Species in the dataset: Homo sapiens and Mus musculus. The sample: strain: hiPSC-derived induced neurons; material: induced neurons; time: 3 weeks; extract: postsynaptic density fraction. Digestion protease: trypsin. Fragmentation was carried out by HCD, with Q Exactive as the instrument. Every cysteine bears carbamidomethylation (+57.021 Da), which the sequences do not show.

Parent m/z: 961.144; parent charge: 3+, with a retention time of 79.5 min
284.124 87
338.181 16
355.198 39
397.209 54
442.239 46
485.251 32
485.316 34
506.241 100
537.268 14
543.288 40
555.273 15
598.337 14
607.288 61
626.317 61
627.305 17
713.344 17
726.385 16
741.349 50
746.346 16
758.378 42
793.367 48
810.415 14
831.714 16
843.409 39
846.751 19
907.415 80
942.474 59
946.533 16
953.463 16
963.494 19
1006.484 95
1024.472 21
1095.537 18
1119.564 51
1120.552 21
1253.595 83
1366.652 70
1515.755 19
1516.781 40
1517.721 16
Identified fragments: 506.241 is y4; 607.288 is y5 +T; 793.367 is y6 +W; 907.415 is y7 +N; 1006.484 is y8 +V; 1119.564 is y9 +I; 1515.755 is y13; 758.378 is y13²⁺; 555.273 is b6; 626.317 is b7 +A; 810.415 is b9 +PS; 1366.652 is b17; 442.239 is y4-CH4SO; 543.288 is y5-CH4SO; 843.409 is y7-CH4SO; 726.385 is y13-CH4SO²⁺; 942.474 is y19-H2O²⁺; 537.268 is b6-H2O; 284.124 is int PGE; 355.198 is int APSV; 397.209 is int PGEL
Rank 1: EAAPSVAPSGLSGGGGAPGELIVNWTPM[Oxidation]SR
Match confidence: 0.90
PTMs: oxidation on M28
Molecular formula: C124H197N35O42S
Calculated monoisotopic mass: 2880.4076 Da
Explained intensity: 69%
Protein: Contactin-2 (CNTN2, Q02246)
Organism: Homo sapiens
Precursor neutral mass: 2880.410 Da
Residues whose order the peaks leave open: E1-V6, P8-S9, G10-A17, P18-L21, P27-R30